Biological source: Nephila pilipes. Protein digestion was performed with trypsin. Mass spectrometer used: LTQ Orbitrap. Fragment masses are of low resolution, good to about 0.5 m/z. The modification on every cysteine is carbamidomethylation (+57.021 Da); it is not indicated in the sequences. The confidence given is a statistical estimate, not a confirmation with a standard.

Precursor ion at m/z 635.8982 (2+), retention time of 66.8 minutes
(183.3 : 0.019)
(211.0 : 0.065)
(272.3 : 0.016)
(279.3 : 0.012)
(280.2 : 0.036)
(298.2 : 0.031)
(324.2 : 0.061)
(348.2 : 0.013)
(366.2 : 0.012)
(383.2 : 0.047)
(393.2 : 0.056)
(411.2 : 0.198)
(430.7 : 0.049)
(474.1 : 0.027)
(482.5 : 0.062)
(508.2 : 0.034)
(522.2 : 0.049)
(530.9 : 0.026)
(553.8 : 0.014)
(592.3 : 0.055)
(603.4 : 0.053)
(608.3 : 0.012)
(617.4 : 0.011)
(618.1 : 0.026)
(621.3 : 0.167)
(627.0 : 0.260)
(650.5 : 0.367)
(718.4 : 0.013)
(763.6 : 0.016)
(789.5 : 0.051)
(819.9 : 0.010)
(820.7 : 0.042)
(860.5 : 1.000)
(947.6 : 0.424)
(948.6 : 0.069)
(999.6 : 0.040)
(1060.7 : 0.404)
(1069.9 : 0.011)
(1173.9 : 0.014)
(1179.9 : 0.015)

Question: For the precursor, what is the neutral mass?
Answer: 1269.782 Da [(m/z − 1.00728) × 2].

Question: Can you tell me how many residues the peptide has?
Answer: Peptide length = 12 residues.

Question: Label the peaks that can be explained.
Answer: 650.5 (y6), 860.5 (y8), 430.7 (y8^2), 947.6 (y9), 1060.7 (y10), 530.9 (y10^2), 211.0 (b2), 324.2 (b3), 411.2 (b4), 508.2 (b5), 621.3 (b6), 718.4 (b7), 789.5 (b8), 999.6 (b10), 393.2 (b4-H2O), 603.4 (b6-H2O), 383.2 (a4), 627.0 (parent-H2O^2), 948.6 (y9 isotope)

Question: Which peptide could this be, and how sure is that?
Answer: PILSPLPAPLPR (very strong)

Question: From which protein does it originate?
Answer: Pyriform spidroin 1A variant 1 (PySp1A1, A0A8X6UPQ1), residues 1976 to 1987.